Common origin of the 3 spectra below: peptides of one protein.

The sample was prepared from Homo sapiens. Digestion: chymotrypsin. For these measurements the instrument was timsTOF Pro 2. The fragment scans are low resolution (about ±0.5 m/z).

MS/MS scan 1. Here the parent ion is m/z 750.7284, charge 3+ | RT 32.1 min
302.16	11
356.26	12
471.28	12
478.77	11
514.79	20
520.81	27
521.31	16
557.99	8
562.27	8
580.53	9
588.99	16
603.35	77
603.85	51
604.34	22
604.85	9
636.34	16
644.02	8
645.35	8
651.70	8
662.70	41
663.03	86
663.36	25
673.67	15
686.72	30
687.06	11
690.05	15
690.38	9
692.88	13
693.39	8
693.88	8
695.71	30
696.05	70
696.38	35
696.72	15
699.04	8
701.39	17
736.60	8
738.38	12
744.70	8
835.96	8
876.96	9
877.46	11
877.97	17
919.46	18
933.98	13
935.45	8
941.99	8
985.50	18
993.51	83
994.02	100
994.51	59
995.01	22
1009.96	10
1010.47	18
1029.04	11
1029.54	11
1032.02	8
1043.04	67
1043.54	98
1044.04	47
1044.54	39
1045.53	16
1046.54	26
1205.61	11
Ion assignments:
ion	m/z
y5	580.53
y7	738.38
y11	1205.61
y11^2	603.35
y16^2	877.46
y17^2	933.98
y19^3	699.04
b6	645.35
b12^2	636.34
b13^2	692.88
b16^2	835.96
b16^3	557.99
b19^2	994.02
b19^3	663.03
b20^2	1043.54
b20^3	696.05
y5-18	562.27
a4	356.26
precursor-18^3	744.70
Peptide call: VGNLNFNKSAPELKTGISDVF (near certain)

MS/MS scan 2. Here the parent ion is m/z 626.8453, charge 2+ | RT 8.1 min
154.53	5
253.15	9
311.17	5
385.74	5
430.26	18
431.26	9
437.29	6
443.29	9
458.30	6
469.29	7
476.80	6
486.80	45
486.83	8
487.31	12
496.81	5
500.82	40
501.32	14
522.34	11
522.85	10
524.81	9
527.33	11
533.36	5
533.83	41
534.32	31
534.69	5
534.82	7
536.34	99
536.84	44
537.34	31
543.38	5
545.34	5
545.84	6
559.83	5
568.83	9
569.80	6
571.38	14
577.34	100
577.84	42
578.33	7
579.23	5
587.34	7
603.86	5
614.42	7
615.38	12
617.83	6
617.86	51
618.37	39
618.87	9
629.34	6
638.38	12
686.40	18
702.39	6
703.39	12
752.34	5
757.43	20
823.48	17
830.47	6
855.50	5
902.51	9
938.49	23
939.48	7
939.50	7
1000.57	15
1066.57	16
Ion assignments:
ion	m/z
y2	253.15
y6	638.38
y8	823.48
y9	938.49
y10	1066.57
y10^2	533.83
y11^2	577.34
b4	430.26
b5	487.31
b6	615.38
b7	702.39
b8	830.47
b10	1000.57
b10^2	500.82
b11^2	536.34
y5-18	533.36
y10-18^2	524.81
b5-18	469.29
a6	587.34
precursor-18^2	617.86
y9+i	939.48
Peptide call: VSKDGKSKGIAY (near certain)

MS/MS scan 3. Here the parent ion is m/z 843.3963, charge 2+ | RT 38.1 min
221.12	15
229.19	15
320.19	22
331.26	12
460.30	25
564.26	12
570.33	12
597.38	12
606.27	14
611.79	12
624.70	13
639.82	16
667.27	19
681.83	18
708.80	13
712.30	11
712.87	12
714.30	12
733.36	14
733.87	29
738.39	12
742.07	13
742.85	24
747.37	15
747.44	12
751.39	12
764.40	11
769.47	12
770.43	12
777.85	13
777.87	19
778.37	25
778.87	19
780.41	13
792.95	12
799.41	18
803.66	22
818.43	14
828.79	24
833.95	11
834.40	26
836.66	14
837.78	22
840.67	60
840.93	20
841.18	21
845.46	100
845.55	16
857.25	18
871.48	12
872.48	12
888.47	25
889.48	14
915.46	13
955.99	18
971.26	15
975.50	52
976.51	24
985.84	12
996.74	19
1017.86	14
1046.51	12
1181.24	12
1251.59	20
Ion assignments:
ion	m/z
y3	331.26
y4	460.30
y8	888.47
y9	975.50
y11	1251.59
b2	221.12
b3	320.19
y7-18	799.41
y8-17	871.48
b5-18	564.26
b7-18	780.41
y13^2 or b13-18^2	733.36
precursor-18^2	834.40
y8+i	889.48
y9+i	976.51
Peptide call: GYVDFESAEDLEKAL (near certain)

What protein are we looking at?
Nucleolin (NCL, P19338).

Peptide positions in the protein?
VGNLNFNKSAPELKTGISDVF (311-331), GYVDFESAEDLEKAL (350-364), VSKDGKSKGIAY (422-433).

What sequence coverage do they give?
Coverage: 48 of 710 residues, 7%.